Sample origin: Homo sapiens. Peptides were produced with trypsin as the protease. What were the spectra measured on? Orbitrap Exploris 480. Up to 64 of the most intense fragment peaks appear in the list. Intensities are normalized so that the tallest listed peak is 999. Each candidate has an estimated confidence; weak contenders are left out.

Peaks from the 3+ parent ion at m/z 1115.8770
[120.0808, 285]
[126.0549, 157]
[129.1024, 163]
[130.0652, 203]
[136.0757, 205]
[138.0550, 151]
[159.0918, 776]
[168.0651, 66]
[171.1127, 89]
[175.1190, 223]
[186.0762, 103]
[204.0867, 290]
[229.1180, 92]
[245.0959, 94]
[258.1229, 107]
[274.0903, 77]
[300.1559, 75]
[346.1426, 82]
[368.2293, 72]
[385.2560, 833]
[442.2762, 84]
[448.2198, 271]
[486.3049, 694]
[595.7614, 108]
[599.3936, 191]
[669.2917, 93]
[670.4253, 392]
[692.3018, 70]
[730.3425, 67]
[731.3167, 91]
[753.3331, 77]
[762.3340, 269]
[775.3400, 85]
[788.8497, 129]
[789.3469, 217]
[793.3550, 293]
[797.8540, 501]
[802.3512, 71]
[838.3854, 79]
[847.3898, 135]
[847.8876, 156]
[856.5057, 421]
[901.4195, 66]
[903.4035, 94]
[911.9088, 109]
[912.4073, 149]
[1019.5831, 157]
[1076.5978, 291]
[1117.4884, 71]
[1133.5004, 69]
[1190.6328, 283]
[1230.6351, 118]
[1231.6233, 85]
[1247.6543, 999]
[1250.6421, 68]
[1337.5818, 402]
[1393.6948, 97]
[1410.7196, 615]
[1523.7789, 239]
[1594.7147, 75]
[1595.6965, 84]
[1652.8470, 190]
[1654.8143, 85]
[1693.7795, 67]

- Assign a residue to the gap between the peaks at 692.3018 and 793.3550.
  The gap equals 101.0532 and corresponds to threonine (T), which has a residue mass of 101.0477.

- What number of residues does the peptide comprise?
  A total of 29 residues.

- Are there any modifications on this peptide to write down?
  Yes. What should be reported: oxidation on M6.

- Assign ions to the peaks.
  175.1190 y1 | 385.2560 y3 | 486.3049 y4 | 599.3936 y5 | 670.4253 y6 | 856.5057 y7 | 1076.5978 y9 | 1190.6328 y10 | 1247.6543 y11 | 1410.7196 y12 | 1652.8470 y14 | 448.2198 b4 | 692.3018 b6 | 793.3550 b7 | 1133.5004 b10 | 595.7614 b11^2+ | 1337.5818 b12 | 669.2917 b12^2+ | 762.3340 b13^2+ | 1594.7147 b14 | 797.8540 b14^2+ | 1693.7795 b15 | 847.3898 b15^2+ | 911.9088 b16^2+ | 368.2293 y3-NH3 | 1230.6351 y11-NH3 | 1393.6948 y12-NH3 | 775.3400 b7-H2O | 753.3331 b13-H2O^2+ | 788.8497 b14-H2O^2+ | 789.3469 b14-NH3^2+ | 838.3854 b15-H2O^2+ | 903.4035 b16-NH3^2+ | 171.1127 int. AV | 229.1180 int. VE | 245.0959 int. PM(ox) | 258.1229 int. WA | 300.1559 int. AVE | 346.1426 int. PM(ox)T | 731.3167 int. PENGFW | 120.0808 Imm-F | 136.0757 Imm-Y | 159.0918 Imm-W | 847.8876 b15^2+ isotope | 912.4073 b16^2+ isotope

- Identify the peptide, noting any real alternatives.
  KGFDPM(ox)TPENGFWAVELYGNGYWALTPLR [0.99]

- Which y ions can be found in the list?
  y1, y3, y4, y5, y6, y7, y9, y10, y11, y12 and y14.